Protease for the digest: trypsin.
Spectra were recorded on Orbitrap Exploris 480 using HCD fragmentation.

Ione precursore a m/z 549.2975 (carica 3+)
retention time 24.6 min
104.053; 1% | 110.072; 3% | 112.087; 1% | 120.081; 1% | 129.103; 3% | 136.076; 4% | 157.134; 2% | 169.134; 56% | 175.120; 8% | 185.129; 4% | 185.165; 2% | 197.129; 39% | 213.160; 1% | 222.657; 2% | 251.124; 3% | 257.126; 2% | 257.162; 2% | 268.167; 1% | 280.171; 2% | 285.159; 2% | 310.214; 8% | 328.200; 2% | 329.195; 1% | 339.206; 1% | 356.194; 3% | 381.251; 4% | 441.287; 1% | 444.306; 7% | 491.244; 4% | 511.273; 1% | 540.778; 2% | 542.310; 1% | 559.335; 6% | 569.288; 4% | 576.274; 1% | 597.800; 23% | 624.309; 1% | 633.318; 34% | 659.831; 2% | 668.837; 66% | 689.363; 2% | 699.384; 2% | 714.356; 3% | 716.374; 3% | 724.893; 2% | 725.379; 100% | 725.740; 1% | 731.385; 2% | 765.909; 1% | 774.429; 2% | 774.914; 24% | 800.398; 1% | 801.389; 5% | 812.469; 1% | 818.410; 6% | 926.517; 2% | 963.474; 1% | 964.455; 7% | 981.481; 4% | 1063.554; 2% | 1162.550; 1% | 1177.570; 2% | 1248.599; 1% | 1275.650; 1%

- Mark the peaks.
  - y1 +R, 175.120
- y3 +IR, 444.306
- y3^2+, 222.657
- y4 +D, 559.335
- y4^2+, 280.171
- y6 +GD, 731.385
- y7 +S, 818.410
- y8 +Y, 981.481
- y8^2+, 491.244
- y9^2+ +V, 540.778
- y10^2+ +G, 569.288
- y11^2+ +G, 597.800
- y12^2+ +A, 633.318
- y13^2+ +A, 668.837
- y14^2+ +I, 725.379
- y15^2+ +V, 774.914
- b2 +PV, 197.129
- b3 +I, 310.214
- b4 +A, 381.251
- y4-NH3, 542.310
- y6-NH3, 714.356
- y7-H2O, 800.398
- y7-NH3, 801.389
- y8-H2O, 963.474
- y8-NH3, 964.455
- y11-NH3, 1177.570
- y12-NH3, 1248.599
- y12-H2O^2+, 624.309
- y13-H2O^2+, 659.831
- y14-H2O^2+, 716.374
- y15-H2O^2+, 765.909
- a2, 169.134
- internal IA-CO, 157.134
- internal IA, 185.129
- internal VI-CO, 185.165
- internal VI, 213.160
- internal AAGG, 257.126
- internal AGGV, 285.159
- R-NH3 immonium, 112.087
- Y immonium, 136.076

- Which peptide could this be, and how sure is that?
  PVIAAGGVYSGDDIRR, probability 0.99

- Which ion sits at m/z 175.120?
  What appears at m/z 175.120 is y1, namely the last residue (R), charge 1+.

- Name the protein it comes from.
  Oxidoreductase, 2-nitropropane dioxygenase family (DVU_2064, Q72AD3, Nitratidesulfovibrio vulgaris), residues 214 to 229.